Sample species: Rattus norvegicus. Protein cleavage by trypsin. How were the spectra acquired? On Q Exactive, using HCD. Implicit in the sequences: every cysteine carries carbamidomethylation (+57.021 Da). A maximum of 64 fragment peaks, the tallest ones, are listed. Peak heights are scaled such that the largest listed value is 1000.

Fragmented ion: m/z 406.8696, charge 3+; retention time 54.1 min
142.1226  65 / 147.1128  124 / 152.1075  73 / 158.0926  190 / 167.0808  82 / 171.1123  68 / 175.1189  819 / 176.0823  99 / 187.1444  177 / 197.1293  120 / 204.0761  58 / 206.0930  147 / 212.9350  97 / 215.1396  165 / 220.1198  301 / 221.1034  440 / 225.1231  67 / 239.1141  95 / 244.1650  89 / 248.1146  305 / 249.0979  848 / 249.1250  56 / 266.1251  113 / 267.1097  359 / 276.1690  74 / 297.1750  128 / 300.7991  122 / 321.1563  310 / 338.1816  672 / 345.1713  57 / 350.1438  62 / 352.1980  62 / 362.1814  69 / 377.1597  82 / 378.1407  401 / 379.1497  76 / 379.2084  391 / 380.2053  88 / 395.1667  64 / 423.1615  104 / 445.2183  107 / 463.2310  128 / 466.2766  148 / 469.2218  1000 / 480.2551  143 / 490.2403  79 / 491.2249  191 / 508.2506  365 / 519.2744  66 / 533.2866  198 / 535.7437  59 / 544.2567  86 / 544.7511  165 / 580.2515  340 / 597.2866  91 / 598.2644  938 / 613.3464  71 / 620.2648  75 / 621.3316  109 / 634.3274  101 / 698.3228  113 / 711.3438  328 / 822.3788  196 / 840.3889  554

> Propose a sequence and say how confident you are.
{"LQHEIEMYR": 0.99}

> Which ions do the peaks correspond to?
158.09 y1-NH3, 175.12 y1, 225.12 b2-NH3, 239.11 int HE-CO, 249.10 int HE-H2O, 266.13 int QH, 267.11 int HE, 321.16 y2-NH3, 338.18 y2, 362.18 b3-NH3, 379.21 b3, 395.17 int QHE, 469.22 y3, 480.26 a4, 490.24 b4-H2O, 491.22 b4-NH3, 508.25 b4, 544.26 y8-H2O²⁺, 580.25 y4-H2O, 598.26 y4, 621.33 b5, 711.34 y5, 822.38 y6-H2O, 840.39 y6

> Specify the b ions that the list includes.
b3, b4 and b5.

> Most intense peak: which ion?
m/z 469.2218 corresponds to y3, i.e. the last 3 residues (MYR), charge 1+.